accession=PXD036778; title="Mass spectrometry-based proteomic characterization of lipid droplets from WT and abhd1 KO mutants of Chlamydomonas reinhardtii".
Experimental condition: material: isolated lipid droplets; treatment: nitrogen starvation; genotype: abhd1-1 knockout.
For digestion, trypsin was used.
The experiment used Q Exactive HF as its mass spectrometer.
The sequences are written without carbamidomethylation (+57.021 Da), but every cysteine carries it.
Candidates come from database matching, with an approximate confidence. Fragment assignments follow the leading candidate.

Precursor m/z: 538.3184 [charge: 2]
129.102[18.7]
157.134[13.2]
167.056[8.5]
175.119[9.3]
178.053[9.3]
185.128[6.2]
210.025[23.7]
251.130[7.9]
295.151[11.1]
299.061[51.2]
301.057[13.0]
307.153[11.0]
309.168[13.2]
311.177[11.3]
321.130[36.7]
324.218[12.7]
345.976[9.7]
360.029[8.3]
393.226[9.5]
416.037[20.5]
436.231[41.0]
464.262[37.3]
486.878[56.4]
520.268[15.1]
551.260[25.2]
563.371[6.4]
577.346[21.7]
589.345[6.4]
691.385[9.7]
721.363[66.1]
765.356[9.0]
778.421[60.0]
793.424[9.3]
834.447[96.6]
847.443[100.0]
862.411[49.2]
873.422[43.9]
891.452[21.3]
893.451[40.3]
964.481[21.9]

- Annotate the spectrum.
  175.119 -> y1 +R, 436.231 -> y4 +GFG, 551.260 -> y5 +N[+0.9840], 721.363 -> y7 +GI, 834.447 -> y8 +I

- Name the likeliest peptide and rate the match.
  IKIGIN[+0.9840]GFGR
Probability: 99%

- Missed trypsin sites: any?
  n = 1; after K2.

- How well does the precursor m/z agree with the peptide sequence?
  By calculation the m/z is 538.3166, which means an error of +3.4 ppm.

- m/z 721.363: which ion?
  mz=721.363; ion=y7; description=the last 7 residues (GINGFGR), charge 1+